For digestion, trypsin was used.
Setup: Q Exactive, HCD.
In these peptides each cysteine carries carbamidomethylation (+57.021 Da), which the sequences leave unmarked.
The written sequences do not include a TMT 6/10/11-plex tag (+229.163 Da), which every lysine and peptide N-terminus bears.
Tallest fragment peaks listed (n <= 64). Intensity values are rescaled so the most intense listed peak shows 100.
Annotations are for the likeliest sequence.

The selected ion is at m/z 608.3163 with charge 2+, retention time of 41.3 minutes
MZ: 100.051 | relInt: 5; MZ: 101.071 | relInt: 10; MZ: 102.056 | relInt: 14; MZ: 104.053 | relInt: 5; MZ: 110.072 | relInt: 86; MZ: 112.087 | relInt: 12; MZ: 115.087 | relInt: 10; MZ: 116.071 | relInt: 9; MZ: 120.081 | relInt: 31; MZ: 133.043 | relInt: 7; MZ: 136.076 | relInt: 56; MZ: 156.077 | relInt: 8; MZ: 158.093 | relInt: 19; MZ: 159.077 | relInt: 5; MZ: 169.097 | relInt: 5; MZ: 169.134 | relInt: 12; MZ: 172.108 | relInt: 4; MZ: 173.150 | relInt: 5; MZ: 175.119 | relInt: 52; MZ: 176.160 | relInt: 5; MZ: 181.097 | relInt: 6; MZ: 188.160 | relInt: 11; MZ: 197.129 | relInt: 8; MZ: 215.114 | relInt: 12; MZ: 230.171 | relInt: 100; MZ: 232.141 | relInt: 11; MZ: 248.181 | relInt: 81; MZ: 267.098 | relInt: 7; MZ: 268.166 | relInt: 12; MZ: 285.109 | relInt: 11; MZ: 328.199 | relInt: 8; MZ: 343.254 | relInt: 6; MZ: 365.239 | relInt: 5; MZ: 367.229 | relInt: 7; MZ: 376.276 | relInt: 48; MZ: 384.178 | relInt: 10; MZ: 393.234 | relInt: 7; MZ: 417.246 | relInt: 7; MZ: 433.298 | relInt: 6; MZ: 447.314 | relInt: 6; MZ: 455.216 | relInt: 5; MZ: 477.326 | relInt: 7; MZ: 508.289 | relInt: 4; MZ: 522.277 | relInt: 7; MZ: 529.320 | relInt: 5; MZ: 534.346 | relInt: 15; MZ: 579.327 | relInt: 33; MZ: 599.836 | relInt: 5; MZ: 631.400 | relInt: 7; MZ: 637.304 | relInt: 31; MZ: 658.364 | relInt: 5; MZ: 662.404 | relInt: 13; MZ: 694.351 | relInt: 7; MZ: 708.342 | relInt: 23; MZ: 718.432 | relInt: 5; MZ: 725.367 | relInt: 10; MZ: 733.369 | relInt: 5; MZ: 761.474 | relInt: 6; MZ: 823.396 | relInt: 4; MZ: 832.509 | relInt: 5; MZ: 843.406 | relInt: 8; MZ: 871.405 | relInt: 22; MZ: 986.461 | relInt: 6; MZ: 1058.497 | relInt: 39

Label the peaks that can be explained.
imm. E 102.056 | imm. R-NH3 112.087 | imm. Y 136.076 | y1-NH3 158.093 | y1 175.119 | y2-NH3 215.114 | whole tag 230.171 | y2 232.141 | y3-NH3 328.199 | a1 365.239 | b1 393.234 | y4 508.289 | b2 522.277 | y5 579.327 | b3 637.304 | y6 694.351 | b4 708.342 | y7 823.396 | a5 843.406 | b5 871.405

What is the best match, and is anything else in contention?
1) YEDAYIGR (99%)

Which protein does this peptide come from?
Cytokine receptor-like factor 3 (CRLF3, A0A669D943), residues 221 to 228.

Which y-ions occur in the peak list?
y1, y2, y4, y5, y6 and y7.

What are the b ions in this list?
b1, b2, b3, b4 and b5.

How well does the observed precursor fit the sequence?
theoretical_mz=608.3140; error=+3.8 ppm.